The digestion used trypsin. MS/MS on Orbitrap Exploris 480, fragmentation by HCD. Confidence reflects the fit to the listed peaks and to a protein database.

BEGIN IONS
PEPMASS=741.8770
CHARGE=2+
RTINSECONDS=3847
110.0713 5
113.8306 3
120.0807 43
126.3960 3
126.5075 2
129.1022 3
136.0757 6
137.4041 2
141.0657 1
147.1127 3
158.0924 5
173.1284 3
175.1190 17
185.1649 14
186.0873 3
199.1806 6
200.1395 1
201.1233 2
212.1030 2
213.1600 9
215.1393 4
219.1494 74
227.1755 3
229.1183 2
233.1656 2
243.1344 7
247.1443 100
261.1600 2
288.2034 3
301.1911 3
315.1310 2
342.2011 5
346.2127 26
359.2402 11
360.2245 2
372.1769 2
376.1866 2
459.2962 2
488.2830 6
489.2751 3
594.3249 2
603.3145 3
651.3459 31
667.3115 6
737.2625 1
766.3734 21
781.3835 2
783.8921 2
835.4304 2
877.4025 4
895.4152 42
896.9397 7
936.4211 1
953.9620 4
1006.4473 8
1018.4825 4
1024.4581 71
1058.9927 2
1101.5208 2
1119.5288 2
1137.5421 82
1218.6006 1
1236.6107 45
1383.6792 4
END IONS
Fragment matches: imm F = 120.08, imm Y = 136.08, y1-17 = 158.09, y1 = 175.12, int VL-28 = 185.16, int VL = 213.16, int LE-28 = 215.14, a2 = 219.15, int LE = 243.13, b2 = 247.14, y2 = 288.20, int VLE = 342.20, b3 = 346.21, y3 = 359.24, int LEE = 372.18, b4 = 459.30, y4 = 488.28, y5 = 651.35, y6 = 766.37, y7-18 = 877.40, y7 = 895.42, y8-18 = 1006.45, y8 = 1024.46, y9-18 = 1119.53, y9 = 1137.54, y10-18 = 1218.60, y10 = 1236.61, y11 = 1383.68
Proposed peptide: VFVLEEDYEAIR
Match confidence: secure, 99%
PTMs: none
Precursor mass error: -0.5 ppm
Bonds covered: 11 of 11
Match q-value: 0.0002
Specificity: one end was not made by the enzyme
Stretches of unproven order: none